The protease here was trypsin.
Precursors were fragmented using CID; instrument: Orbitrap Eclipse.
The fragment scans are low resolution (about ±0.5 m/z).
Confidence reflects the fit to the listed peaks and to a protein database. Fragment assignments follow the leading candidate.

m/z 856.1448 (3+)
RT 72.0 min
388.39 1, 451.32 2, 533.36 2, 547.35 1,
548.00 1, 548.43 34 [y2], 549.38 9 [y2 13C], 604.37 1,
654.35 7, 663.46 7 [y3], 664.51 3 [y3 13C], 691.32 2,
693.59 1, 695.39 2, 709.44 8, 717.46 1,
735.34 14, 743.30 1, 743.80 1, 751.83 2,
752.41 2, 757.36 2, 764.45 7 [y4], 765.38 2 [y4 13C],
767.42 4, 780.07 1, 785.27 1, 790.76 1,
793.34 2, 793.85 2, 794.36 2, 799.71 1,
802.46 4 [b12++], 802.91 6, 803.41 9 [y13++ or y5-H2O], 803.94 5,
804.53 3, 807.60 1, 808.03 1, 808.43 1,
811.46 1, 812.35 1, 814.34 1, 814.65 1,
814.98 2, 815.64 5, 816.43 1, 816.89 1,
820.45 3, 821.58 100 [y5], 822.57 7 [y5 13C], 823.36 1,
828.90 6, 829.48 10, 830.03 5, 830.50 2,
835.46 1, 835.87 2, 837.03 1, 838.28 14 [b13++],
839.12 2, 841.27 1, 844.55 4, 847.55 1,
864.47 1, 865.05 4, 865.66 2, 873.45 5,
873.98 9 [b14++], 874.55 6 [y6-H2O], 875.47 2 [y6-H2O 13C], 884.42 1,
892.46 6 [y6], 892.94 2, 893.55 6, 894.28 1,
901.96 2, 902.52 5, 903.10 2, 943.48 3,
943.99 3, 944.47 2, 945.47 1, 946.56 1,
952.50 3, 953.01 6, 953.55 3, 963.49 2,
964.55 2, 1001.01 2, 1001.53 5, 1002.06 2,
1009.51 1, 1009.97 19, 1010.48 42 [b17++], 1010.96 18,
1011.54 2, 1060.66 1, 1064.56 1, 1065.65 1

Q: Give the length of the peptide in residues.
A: Its length is 19 residues.

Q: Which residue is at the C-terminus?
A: Lysine, K.

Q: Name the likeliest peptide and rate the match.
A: NLGK[TMTpro]DEVTLDLTAAGTDPK[TMTpro]
Estimated probability: 99%
Not ruled out: n/a

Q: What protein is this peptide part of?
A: Peptidase S8/S53 domain-containing protein (KY5_5080, A0A291QEW0), residues 536 to 554.

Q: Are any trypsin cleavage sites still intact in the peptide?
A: 1, namely after K4.